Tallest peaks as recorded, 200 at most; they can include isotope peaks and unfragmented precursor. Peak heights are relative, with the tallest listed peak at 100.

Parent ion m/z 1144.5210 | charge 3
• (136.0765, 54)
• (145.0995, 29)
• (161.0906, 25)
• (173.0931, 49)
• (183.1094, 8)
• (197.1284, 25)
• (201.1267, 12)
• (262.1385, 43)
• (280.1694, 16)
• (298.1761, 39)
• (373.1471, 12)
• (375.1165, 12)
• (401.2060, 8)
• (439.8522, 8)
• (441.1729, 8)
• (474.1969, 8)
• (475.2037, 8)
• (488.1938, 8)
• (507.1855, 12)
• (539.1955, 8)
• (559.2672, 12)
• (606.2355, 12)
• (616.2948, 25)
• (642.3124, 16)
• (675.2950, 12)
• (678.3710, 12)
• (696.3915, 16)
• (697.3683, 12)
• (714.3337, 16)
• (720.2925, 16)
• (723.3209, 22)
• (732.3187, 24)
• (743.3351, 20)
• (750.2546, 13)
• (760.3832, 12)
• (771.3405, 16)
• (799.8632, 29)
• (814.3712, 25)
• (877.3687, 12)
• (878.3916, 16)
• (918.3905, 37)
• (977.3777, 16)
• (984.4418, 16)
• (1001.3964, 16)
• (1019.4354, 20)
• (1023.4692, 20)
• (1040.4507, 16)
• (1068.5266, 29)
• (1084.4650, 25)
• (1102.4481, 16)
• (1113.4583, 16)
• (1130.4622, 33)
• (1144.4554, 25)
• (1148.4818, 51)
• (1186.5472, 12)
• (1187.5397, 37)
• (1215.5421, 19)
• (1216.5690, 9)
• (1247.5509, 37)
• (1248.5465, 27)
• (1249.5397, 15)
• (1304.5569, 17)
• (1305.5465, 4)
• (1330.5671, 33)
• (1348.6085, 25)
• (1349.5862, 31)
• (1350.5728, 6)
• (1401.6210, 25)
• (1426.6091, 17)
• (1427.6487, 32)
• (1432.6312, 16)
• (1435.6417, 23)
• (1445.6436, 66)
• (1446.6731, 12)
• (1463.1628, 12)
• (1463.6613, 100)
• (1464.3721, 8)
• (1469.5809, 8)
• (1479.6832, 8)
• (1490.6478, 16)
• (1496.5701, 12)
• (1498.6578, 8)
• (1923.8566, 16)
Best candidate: LSGDDVGELHYNYYPVTPTTVDQEM[Oxidation]TEVTAA
Probability: 0.90
Modifications: oxidation on M25
Elemental formula: C149H223N35O56S
Theoretical neutral mass: 3430.5399 Da
Error: +0.4 ppm
Intensity explained: 30%
Protein match: Proteasome subunit beta (E6C27_scaffold82G00430, A0A5A7VGZ1)
Taxon: Cucumis melo
Neutral mass: 3430.541 Da
What each peak is: {"136.0765": "imm. Y", "161.0906": "y2", "183.1094": "b2-18", "201.1267": "b2", "262.1385": "y3", "298.1761": "int(PVT)", "441.1729": "int(YNY)", "488.1938": "b5", "723.3209": "b13-18(2+)", "732.3187": "b13(2+)", "1023.4692": "b10", "1186.5472": "b11", "1435.6417": "a13", "1445.6436": "b13-18", "1463.1628": "b26-17(2+)", "1463.6613": "b13", "1490.6478": "y14-18", "1923.8566": "b17"}

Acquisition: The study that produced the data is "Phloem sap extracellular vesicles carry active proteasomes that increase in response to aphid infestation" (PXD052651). organism=Cucumis melo var. momordica. The sample: material: phloem sap extracellular vesicles. The protein sample was treated with trypsin for digestion. The mass spectrometer used for acquisition was TripleTOF 5600.